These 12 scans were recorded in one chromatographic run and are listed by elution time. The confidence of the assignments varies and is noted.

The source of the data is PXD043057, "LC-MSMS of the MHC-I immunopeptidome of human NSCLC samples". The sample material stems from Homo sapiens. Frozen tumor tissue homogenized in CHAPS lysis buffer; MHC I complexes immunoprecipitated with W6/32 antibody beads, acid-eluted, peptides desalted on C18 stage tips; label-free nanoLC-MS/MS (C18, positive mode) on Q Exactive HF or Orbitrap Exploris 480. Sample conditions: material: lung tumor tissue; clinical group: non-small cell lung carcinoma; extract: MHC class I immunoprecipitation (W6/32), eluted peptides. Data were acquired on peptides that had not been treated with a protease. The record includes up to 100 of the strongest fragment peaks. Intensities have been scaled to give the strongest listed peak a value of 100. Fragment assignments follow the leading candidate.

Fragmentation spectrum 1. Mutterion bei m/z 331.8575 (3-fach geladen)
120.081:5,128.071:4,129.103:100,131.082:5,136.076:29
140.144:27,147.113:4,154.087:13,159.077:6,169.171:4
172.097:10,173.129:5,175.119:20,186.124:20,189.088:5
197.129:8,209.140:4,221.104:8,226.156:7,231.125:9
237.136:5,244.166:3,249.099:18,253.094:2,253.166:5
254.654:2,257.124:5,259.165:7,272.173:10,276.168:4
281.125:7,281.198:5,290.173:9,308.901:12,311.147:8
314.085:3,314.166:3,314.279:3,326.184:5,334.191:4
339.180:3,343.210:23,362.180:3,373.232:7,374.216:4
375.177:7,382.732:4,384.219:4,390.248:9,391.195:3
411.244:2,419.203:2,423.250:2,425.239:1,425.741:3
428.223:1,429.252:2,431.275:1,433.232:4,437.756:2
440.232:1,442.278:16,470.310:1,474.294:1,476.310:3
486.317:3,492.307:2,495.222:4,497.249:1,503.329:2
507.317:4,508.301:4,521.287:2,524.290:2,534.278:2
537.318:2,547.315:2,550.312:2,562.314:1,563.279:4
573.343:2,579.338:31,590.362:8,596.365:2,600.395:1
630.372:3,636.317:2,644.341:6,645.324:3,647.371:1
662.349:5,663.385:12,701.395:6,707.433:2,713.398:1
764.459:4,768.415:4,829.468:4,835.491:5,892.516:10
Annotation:
m/z 343.210: y3 +PRA
m/z 442.278: y4 +V
m/z 579.338: y5 +H
m/z 290.173: y5 2+
m/z 707.433: y6 +K
m/z 764.459: y7 +G
m/z 382.732: y7 2+
m/z 835.491: y8 +A
m/z 892.516: y9 +G
m/z 159.077: b2 +TG
m/z 326.184: b7 2+
m/z 562.314: y5-NH3
m/z 374.216: y7-NH3 2+
m/z 534.278: b6-H2O
m/z 131.082: a2
Likeliest peptide: TGAGKHVPRA
Certainty: very strong
PTMs: none
Mass error: -0.9 ppm
Share of listed intensity explained: 19%
Backbone bonds with an ion: 7 of 9
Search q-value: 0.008

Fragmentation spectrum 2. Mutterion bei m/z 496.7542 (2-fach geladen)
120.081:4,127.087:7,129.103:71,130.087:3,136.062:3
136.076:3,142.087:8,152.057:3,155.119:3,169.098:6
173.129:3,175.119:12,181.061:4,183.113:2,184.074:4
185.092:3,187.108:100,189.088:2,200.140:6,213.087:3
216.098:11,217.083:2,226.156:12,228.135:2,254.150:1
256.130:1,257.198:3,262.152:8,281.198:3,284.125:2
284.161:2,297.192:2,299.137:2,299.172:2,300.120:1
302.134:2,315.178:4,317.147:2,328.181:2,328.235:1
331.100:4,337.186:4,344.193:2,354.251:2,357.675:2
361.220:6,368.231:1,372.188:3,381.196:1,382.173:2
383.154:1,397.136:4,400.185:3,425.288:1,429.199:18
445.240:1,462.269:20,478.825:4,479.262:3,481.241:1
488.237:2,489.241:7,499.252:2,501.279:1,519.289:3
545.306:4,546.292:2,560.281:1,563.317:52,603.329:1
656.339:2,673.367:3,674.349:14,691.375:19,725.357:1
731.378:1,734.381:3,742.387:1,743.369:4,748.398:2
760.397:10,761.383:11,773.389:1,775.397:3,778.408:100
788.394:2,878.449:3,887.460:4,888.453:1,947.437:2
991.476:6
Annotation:
m/z 175.119: y1 +R
m/z 262.152: y2 +S
m/z 361.220: y3 +V
m/z 462.269: y4 +T
m/z 563.317: y5 +T
m/z 691.375: y6 +Q
m/z 778.408: y7 +S
m/z 302.134: b3 +DVS
m/z 344.193: y3-NH3
m/z 445.240: y4-NH3
m/z 545.306: y5-H2O
m/z 546.292: y5-NH3
m/z 673.367: y6-H2O
m/z 674.349: y6-NH3
m/z 337.186: y6-H2O 2+
m/z 760.397: y7-H2O
m/z 761.383: y7-NH3
m/z 381.196: y7-NH3 2+
m/z 284.125: b3-H2O
m/z 187.108: a2
m/z 488.237: p-NH3 2+
m/z 216.098: int. SQ
m/z 299.137: int. SQT-H2O
m/z 317.147: int. SQT
Likeliest peptide: DVSQTTVSR
Certainty: very strong
PTMs: none
Mass error: +0.4 ppm
Share of listed intensity explained: 58%
Backbone bonds with an ion: 7 of 8
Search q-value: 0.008
Protein: Kinesin-like protein KIF13B (KIF13B, Q9NQT8)

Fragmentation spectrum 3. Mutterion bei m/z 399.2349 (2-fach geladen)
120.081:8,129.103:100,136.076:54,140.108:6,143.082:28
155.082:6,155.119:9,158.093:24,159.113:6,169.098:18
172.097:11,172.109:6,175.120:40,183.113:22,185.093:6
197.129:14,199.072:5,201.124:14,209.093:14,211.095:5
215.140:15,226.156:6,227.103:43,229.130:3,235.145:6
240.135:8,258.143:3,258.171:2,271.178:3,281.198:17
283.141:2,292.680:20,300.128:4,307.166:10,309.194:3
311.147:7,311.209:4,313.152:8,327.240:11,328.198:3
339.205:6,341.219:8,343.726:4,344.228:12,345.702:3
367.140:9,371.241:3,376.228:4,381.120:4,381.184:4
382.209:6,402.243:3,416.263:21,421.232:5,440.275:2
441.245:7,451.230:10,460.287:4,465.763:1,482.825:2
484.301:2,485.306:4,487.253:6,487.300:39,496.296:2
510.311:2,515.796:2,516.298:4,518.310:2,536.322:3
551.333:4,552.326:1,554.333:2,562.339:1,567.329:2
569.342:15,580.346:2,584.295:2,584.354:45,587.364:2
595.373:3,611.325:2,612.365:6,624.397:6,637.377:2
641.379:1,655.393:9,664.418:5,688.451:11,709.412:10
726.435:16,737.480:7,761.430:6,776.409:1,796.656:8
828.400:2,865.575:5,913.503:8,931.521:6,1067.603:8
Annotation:
m/z 175.120: y1 +R
m/z 416.263: y3 +QL
m/z 487.300: y4 +A
m/z 584.354: y5 +P
m/z 292.680: y5 2+
m/z 655.393: y6 +A
m/z 328.198: y6 2+
m/z 726.435: y7 +A
m/z 143.082: b2 +AA
m/z 382.209: b5 +APA
m/z 158.093: y1-NH3
m/z 271.178: y2-NH3
m/z 567.329: y5-NH3
m/z 240.135: int. AAP
Likeliest peptide: AAAPAQLR
Certainty: strong
PTMs: none
Mass error: -0.4 ppm
Share of listed intensity explained: 28%
Backbone bonds with an ion: 6 of 7
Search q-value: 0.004
Protein: Usherin (USH2A, O75445)

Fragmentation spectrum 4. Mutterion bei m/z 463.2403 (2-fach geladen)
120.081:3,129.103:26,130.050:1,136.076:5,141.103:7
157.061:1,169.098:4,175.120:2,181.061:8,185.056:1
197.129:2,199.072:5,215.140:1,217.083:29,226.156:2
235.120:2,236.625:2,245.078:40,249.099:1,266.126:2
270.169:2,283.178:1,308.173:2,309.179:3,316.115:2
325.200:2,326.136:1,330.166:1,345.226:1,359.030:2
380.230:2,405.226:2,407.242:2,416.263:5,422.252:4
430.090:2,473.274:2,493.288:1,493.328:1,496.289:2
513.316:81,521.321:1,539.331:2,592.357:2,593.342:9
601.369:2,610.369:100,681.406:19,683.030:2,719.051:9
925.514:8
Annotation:
m/z 345.226: y3 +RVA
m/z 416.263: y4 +A
m/z 513.316: y5 +P
m/z 610.369: y6 +P
m/z 681.406: y7 +A
m/z 245.078: b2 +DE
m/z 316.115: b3 +A
m/z 496.289: y5-NH3
m/z 593.342: y6-NH3
m/z 217.083: a2
m/z 141.103: int. AP-CO
m/z 169.098: int. AP
m/z 325.200: int. PAR
m/z 422.252: int. PPAR
m/z 521.321: int. PPARV
Likeliest peptide: DEAPPARVA
Certainty: strong
PTMs: none
Mass error: -0.5 ppm
Share of listed intensity explained: 73%
Backbone bonds with an ion: 5 of 8
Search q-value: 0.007
Protein: SH3 domain and tetratricopeptide repeat-containing protein 1 (SH3TC1, Q8TE82)

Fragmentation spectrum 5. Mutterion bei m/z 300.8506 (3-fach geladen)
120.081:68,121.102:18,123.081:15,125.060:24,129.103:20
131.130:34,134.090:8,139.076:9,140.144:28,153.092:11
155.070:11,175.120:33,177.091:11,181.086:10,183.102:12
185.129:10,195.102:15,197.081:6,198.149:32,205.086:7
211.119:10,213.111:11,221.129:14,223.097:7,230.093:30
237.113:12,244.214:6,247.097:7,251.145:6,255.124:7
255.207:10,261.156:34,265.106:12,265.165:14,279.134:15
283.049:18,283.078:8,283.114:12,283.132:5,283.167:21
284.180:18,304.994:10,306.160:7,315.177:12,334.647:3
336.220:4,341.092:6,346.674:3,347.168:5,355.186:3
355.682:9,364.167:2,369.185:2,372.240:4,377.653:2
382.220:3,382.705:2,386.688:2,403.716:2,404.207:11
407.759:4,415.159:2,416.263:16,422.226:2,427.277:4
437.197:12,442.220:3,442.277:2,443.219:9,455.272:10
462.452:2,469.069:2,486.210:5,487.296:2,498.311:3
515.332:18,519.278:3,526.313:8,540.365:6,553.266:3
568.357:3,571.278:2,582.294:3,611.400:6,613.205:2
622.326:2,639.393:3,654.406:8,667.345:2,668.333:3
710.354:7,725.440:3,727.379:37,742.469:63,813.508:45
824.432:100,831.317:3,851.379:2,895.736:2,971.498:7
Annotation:
m/z 175.120: y1 +R
m/z 416.263: y4 +GAL
m/z 515.332: y5 +V
m/z 336.220: y6 2+ +R
m/z 742.469: y7 +A
m/z 813.508: y8 +A
m/z 654.406: y6-NH3
m/z 725.440: y7-NH3
m/z 369.185: b4-NH3
Likeliest peptide: SAARVGALR
Certainty: strong
PTMs: none
Mass error: -0.1 ppm
Share of listed intensity explained: 16%
Backbone bonds with an ion: 6 of 8
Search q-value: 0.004
Protein: Arrestin domain-containing protein 2 (ARRDC2, Q8TBH0)

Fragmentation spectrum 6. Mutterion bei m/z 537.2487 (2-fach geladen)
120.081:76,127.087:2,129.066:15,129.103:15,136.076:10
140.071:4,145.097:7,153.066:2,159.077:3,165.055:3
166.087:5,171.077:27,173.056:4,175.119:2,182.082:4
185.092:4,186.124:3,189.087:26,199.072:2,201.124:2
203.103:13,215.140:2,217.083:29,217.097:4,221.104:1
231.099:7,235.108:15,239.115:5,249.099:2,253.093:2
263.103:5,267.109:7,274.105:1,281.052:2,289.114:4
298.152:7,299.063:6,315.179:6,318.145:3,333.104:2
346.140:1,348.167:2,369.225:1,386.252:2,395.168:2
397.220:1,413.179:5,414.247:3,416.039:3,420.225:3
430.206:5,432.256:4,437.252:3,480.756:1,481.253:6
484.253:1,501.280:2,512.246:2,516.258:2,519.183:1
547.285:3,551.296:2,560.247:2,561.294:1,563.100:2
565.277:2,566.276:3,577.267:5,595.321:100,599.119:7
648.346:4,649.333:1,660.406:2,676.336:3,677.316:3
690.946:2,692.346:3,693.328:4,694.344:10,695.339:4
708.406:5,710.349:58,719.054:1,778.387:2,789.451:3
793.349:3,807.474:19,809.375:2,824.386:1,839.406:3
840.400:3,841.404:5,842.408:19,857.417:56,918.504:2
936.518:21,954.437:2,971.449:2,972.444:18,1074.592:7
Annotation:
m/z 182.082: y1 +Y
m/z 437.252: y3 +RV
m/z 595.321: y5 +GT
m/z 710.349: y6 +D
m/z 857.417: y7 +F
m/z 972.444: y8 +D
m/z 217.083: b2 +TD
m/z 793.349: b7
m/z 420.225: y3-NH3
m/z 693.328: y6-NH3
m/z 839.406: y7-H2O
m/z 954.437: y8-H2O
m/z 199.072: b2-H2O
m/z 346.140: b3-H2O
m/z 189.087: a2
m/z 159.077: int. GT
m/z 173.056: int. DG
m/z 235.108: int. DF-CO
m/z 263.103: int. DF
m/z 274.105: int. DGT
m/z 315.179: int. GTR
m/z 414.247: int. GTRV
m/z 430.206: int. DGTR
m/z 120.081: imm(F)
m/z 136.076: imm(Y)
Likeliest peptide: TDFDGTRVY
Certainty: very strong
PTMs: none
Mass error: +0.3 ppm
Share of listed intensity explained: 55%
Backbone bonds with an ion: 7 of 8
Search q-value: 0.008

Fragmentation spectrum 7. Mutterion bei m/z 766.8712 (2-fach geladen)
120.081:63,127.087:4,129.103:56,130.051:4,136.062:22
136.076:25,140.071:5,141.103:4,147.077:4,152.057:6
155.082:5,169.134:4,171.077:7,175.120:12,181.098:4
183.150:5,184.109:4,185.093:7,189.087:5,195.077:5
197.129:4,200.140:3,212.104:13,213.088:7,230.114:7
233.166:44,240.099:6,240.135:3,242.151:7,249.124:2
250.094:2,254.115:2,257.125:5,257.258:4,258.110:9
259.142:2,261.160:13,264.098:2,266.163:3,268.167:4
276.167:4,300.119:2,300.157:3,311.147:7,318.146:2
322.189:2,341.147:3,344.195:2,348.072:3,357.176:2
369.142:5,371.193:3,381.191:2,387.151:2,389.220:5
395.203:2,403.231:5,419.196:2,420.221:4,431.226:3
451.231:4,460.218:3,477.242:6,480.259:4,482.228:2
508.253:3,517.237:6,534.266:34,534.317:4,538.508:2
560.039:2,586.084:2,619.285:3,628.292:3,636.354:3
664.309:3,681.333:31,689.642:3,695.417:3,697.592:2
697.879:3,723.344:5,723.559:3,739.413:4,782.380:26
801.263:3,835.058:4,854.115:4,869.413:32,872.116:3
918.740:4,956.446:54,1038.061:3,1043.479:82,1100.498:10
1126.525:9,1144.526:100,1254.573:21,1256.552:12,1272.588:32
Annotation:
m/z 175.120: y1 +R
m/z 276.167: y2 +T
m/z 420.221: y4 +GS
m/z 477.242: y5 +G
m/z 534.266: y6 +G
m/z 681.333: y7 +F
m/z 782.380: y8 +T
m/z 869.413: y9 +S
m/z 956.446: y10 +S
m/z 1043.479: y11 +S
m/z 1144.526: y12 +T
m/z 1272.588: y13 +Q
m/z 261.160: b2 +FL
m/z 389.220: b3 +Q
m/z 259.142: y2-NH3
m/z 460.218: y5-NH3
m/z 517.237: y6-NH3
m/z 664.309: y7-NH3
m/z 1126.525: y12-H2O
m/z 1254.573: y13-H2O
m/z 233.166: a2
m/z 171.077: int. TS-H2O
m/z 189.087: int. TS
m/z 212.104: int. QT-H2O
m/z 230.114: int. QT
m/z 242.151: int. LQ
m/z 249.124: int. TF
m/z 120.081: imm(F)
Likeliest peptide: FLQTSSSTFGGGSTR
Certainty: very strong
PTMs: none
Mass error: +0.8 ppm
Share of listed intensity explained: 63%
Backbone bonds with an ion: 12 of 14
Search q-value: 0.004
Protein: Keratin, type I cytoskeletal 15 (KRT15, P19012)

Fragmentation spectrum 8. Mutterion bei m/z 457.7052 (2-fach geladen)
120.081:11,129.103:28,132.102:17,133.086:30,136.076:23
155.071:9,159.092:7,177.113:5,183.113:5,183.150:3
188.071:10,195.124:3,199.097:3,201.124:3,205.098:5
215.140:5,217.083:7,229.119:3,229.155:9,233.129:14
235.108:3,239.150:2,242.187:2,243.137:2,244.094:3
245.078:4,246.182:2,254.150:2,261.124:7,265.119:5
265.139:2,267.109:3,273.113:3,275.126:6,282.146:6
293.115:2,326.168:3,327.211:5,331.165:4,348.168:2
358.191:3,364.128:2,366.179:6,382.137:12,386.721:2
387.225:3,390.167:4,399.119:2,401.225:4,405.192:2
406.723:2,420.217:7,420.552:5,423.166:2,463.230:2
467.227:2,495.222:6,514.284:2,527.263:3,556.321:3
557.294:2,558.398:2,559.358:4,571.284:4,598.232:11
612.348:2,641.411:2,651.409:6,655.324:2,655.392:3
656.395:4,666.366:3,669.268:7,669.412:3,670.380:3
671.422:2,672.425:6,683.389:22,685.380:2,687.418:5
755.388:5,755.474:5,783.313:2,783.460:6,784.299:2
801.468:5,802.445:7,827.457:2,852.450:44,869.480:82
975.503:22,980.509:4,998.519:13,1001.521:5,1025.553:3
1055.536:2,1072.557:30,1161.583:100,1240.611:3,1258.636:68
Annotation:
m/z 132.102: y1 +L
m/z 245.078: b2 +DE
m/z 382.137: b3 +H
m/z 495.222: b4 +L
m/z 598.232: b5 +C
m/z 669.268: b6 +A
m/z 783.313: b7 +N
m/z 229.119: y2-NH3
m/z 364.128: b3-H2O
m/z 217.083: a2
m/z 467.227: a4
Likeliest peptide: DEHLCANL
Certainty: strong
PTMs: none
Mass error: -0.6 ppm
Share of listed intensity explained: 8%
Backbone bonds with an ion: 6 of 7
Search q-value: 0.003
Protein: DNA damage-inducible transcript 4 protein (DDIT4, Q9NX09)

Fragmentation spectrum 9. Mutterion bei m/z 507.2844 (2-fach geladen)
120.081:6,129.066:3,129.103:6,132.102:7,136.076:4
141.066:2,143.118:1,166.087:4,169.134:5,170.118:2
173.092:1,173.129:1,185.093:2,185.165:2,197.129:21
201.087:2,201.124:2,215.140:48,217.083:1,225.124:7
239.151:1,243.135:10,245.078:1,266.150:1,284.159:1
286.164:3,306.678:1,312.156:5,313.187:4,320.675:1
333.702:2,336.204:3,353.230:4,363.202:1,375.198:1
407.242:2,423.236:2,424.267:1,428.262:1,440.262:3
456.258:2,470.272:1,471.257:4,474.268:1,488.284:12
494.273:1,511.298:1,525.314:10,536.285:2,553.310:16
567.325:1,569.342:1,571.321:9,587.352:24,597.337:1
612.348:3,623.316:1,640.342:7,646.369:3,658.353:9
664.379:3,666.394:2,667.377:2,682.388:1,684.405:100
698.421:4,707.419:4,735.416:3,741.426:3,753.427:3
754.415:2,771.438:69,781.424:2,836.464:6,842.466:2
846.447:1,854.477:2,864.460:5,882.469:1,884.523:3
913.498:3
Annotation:
m/z 132.102: y1 +L
m/z 488.284: y4 +RAE
m/z 587.352: y5 +V
m/z 684.405: y6 +P
m/z 771.438: y7 +S
m/z 884.523: y8 +L
m/z 243.135: b2 +EL
m/z 682.388: b6
m/z 753.427: b7 +A
m/z 882.469: b8 +E
m/z 470.272: y4-H2O
m/z 471.257: y4-NH3
m/z 569.342: y5-H2O
m/z 666.394: y6-H2O
m/z 667.377: y6-NH3
m/z 333.702: y6-H2O 2+
m/z 754.415: y7-NH3
m/z 225.124: b2-H2O
m/z 312.156: b3-H2O
m/z 664.379: b6-H2O
m/z 735.416: b7-H2O
m/z 864.460: b8-H2O
m/z 215.140: a2
m/z 854.477: a8
m/z 169.134: int. PV-CO
m/z 173.092: int. AE-CO
m/z 173.129: int. LS-CO
m/z 185.093: int. SP
m/z 197.129: int. PV
m/z 201.087: int. AE
m/z 201.124: int. LS
m/z 266.150: int. SPV-H2O
m/z 284.159: int. SPV
m/z 353.230: int. PVR
m/z 424.267: int. PVRA
m/z 440.262: int. SPVR
m/z 456.258: int. VRAE
m/z 553.310: int. PVRAE
Likeliest peptide: ELSPVRAEL
Certainty: very strong
PTMs: none
Mass error: -1.0 ppm
Share of listed intensity explained: 75%
Backbone bonds with an ion: 8 of 8
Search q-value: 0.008
Protein: Mini-chromosome maintenance complex-binding protein (MCMBP, Q9BTE3)

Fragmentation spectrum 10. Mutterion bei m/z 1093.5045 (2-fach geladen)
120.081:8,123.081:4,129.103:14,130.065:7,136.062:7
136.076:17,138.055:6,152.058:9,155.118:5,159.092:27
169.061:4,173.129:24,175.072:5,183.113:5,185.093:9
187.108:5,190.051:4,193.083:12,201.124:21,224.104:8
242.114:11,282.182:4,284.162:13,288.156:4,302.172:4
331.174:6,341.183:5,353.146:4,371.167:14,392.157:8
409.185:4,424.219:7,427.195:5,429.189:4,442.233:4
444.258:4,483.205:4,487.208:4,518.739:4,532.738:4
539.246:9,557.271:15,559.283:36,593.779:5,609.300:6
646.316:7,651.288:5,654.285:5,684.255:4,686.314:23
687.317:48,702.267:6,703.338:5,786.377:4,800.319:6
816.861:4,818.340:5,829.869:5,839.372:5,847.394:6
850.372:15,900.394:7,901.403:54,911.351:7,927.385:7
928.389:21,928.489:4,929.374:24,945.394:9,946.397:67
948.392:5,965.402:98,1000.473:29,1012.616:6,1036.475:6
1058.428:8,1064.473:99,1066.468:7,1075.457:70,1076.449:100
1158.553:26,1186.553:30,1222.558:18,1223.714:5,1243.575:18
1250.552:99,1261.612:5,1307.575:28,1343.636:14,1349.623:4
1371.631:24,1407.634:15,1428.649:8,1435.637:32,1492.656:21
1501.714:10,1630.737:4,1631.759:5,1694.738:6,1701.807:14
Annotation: -
Likeliest peptide: no peptide assigned

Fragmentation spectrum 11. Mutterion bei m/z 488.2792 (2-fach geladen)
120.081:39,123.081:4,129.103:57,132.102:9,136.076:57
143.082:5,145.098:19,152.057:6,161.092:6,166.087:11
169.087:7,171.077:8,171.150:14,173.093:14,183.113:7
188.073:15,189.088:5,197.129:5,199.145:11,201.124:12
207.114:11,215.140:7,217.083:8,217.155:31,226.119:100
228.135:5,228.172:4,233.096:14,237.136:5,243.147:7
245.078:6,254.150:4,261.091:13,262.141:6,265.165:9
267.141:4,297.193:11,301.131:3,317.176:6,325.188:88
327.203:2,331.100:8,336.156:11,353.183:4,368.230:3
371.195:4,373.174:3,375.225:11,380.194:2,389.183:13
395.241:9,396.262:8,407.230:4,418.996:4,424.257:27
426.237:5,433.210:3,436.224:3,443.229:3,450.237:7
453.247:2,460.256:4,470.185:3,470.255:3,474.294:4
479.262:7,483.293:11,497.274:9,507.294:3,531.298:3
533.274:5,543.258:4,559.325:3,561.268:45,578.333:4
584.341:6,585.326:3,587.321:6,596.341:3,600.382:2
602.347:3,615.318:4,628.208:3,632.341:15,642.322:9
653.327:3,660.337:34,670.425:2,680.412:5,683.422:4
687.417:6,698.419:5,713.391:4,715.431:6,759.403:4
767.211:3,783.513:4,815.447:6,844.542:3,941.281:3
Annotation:
m/z 217.155: y2 +VV
m/z 173.093: b2 +TA
m/z 336.156: b3 +Y
m/z 433.210: b4 +P
m/z 561.268: b5 +Q
m/z 660.337: b6 +V
m/z 759.403: b7 +V
m/z 199.145: y2-H2O
m/z 543.258: b5-H2O
m/z 642.322: b6-H2O
m/z 145.098: a2
m/z 533.274: a5
m/z 632.341: a6
m/z 325.188: int. PQV
m/z 327.203: int. QVV
m/z 389.183: int. YPQ
m/z 424.257: int. PQVV
m/z 136.076: imm(Y)
Likeliest peptide: TAYPQVVVV
Certainty: strong
PTMs: none
Mass error: +0.2 ppm
Share of listed intensity explained: 37%
Backbone bonds with an ion: 6 of 8
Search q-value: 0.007
Protein: Beta-citrylglutamate synthase B (RIMKLB, Q9ULI2)

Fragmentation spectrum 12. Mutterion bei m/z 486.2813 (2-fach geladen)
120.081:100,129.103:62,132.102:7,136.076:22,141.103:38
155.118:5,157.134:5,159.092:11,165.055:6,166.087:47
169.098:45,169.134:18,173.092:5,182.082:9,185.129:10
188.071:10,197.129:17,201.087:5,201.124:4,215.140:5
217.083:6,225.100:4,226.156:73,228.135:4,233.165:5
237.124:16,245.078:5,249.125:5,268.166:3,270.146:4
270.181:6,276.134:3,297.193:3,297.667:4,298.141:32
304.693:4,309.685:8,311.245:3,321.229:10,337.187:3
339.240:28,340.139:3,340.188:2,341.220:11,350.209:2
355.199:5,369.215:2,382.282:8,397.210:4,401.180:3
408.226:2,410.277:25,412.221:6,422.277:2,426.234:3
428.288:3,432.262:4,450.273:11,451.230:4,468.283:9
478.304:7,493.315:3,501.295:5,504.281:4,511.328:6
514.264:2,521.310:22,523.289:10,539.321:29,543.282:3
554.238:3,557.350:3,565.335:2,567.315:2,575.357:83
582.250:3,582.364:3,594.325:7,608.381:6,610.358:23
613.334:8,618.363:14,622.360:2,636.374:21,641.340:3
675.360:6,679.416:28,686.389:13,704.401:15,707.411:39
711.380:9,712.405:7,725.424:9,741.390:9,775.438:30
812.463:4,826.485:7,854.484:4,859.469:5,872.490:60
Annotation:
m/z 215.140: y2 +PV
m/z 504.281: y5 +AAF
m/z 704.401: y7 +TV
m/z 775.438: y8 +A
m/z 872.490: y9 +P
m/z 197.129: b2 +VP
m/z 268.166: b3 +A
m/z 369.215: b4 +T
m/z 468.283: b5 +V
m/z 539.321: b6 +A
m/z 610.358: b7 +A
m/z 854.484: b9 +FP
m/z 686.389: y7-H2O
m/z 450.273: b5-H2O
m/z 521.310: b6-H2O
m/z 169.134: a2
m/z 341.220: a4
m/z 511.328: a6
m/z 582.364: a7
m/z 826.485: a9
m/z 270.146: int. PAT
m/z 120.081: imm(F)
Likeliest peptide: VPATVAAFPV
Certainty: very strong
PTMs: none
Mass error: -0.7 ppm
Share of listed intensity explained: 31%
Backbone bonds with an ion: 9 of 9
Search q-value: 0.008
Protein: Nascent polypeptide-associated complex subunit alpha, muscle-specific form (NACA, E9PAV3)
Probable second peptide in the scan: VPAEPKLAF, charge 2, m/z 486.28; its peaks: y1 166.087, y2 237.124, y3 350.209, b4 397.210, y4 478.304, y5 575.357, b6 622.360